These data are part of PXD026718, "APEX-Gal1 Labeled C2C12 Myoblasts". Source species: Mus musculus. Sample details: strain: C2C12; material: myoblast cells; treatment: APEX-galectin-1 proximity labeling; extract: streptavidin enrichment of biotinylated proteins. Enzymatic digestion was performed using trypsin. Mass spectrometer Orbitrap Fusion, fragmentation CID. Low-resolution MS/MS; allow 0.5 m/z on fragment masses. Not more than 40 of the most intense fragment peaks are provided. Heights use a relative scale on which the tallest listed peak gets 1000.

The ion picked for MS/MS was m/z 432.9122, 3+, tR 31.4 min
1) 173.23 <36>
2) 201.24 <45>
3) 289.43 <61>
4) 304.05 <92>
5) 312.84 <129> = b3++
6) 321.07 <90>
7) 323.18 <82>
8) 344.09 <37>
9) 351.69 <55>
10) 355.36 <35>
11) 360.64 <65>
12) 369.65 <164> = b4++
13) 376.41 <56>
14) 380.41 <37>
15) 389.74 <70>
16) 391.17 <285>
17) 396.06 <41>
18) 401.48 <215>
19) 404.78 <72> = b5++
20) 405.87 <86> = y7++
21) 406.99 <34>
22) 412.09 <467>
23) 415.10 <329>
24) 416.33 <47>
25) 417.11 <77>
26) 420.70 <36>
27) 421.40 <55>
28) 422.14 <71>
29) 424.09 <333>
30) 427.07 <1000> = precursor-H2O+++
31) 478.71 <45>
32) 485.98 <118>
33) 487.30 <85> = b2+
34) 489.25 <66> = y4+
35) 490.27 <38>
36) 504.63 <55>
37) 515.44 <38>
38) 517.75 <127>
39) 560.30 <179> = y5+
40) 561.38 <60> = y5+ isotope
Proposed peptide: EK[TMT6plex]HLAAENR
Conf.: 0.98
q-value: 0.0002
Precursor neutral mass: 1295.715 Da